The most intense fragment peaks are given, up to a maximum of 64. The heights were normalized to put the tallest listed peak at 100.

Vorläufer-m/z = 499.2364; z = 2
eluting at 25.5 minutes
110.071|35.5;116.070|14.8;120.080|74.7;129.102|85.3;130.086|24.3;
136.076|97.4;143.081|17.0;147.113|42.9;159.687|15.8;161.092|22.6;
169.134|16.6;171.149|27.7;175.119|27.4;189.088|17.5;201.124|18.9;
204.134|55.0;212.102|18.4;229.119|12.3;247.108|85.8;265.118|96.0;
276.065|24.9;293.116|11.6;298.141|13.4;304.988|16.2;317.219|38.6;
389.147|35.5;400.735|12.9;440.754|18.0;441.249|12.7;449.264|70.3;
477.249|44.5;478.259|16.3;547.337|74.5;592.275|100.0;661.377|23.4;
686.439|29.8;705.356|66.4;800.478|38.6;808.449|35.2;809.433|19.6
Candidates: {"EYLDC[Carbamidomethyl]LGK": "70%", "EYLDC[Carbamidomethyl]IGK": "30%"}
The sequence fits with Ile and with Leu.
Ion assignments (best match): 147.113 y(1), 204.134 y(2), 317.219 y(3), 477.249 y(4), 592.275 y(5), 705.356 y(6), 293.116 b(2), 129.102 y(1)-H2O, 130.086 y(1)-NH3, 265.118 a(2), 389.147 internal LDC[Carbamidomethyl], 136.076 immonium Y

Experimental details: The sample: organism: Plasmodium falciparum. Digested with trypsin. The fragments were produced by HCD.